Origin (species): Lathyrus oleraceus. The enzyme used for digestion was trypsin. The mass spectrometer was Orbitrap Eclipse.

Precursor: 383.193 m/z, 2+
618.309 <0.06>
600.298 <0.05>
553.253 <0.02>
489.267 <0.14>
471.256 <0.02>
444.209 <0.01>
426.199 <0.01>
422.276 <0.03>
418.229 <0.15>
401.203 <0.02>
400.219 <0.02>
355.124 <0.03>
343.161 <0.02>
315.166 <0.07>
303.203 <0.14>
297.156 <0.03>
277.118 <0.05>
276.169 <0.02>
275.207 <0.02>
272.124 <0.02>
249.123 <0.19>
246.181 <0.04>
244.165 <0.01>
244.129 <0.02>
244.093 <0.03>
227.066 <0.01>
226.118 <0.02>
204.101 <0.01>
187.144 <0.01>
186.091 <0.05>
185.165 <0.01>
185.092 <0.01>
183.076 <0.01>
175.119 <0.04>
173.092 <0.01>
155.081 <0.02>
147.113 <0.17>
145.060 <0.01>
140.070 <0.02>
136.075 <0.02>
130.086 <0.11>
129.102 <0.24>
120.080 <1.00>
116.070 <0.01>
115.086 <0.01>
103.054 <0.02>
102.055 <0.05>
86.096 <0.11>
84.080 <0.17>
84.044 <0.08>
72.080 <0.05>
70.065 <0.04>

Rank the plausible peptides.
FEAN(+0.98)GVK [firm, 99%]

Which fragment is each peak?
immonium F 120.080; y1-H2O 129.102; a2 249.123; immonium K-NH3 84.080; y1 147.113; y4 418.229; y5 489.267; y3 303.203; y1-NH3 130.086; immonium E-H2O 84.044; y6 618.309; immonium E 102.055; immonium V 72.080; y6-H2O 600.298; b2 277.118; y2 246.181; internal AN(+0.98)G 244.093; y4-NH3 401.203; y4-H2O 400.219; internal N(+0.98)GV 272.124; internal AN(+0.98)GV 343.161

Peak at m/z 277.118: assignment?
That's b2 at m/z 277.118, in other words the first 2 residues (FE), charge 1+.